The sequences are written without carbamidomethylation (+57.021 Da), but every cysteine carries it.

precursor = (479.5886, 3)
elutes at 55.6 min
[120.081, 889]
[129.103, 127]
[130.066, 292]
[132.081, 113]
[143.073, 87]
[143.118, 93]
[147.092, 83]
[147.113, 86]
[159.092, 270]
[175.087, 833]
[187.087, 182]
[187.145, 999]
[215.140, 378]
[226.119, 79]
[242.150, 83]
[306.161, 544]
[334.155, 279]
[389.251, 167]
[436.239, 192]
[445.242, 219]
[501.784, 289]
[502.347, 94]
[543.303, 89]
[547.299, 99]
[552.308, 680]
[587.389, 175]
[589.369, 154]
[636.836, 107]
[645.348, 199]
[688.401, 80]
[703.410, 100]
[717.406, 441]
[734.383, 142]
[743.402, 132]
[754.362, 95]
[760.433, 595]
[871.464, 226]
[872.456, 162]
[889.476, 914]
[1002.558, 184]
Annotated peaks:
y1: 147.113
y3: 389.251
y5: 589.369
y6: 703.410
y7: 760.433
y8: 889.476
y8 2+: 445.242
y9: 1002.558
y9 2+: 501.784
y10 2+: 552.308
y11 2+: 645.348
b2: 334.155
y1-H2O: 129.103
y7-NH3: 743.402
y8-H2O: 871.464
y8-NH3: 872.456
y8-H2O 2+: 436.239
y10-H2O 2+: 543.303
y11-NH3 2+: 636.836
a2: 306.161
TL-CO internal: 187.145
TL internal: 215.140
imm(F): 120.081
imm(W): 159.092
Candidates, best first:
1. FWTLEGNSLNKK (0.99)
Monoisotopic mass: 1435.7460 Da; Error: -1.4 ppm; Explained intensity: 73%; Bond coverage: 9 of 11; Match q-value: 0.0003; Peptide ends: one end was not made by the enzyme

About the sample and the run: The sample originates from Mus musculus. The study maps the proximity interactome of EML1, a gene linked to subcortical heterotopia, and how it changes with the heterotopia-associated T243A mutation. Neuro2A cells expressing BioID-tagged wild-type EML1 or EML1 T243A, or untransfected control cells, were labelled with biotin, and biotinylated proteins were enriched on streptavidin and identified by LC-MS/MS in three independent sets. Experimental condition: strain: Neuro2A; material: cells; genotype: BioID-EML1 T243A mutant; treatment: biotin; dose: 0.05 mM; extract: streptavidin pull-down of biotinylated proteins. The sample was digested using trypsin. Mass spectrometer: Q Exactive. Fragmentation method: HCD.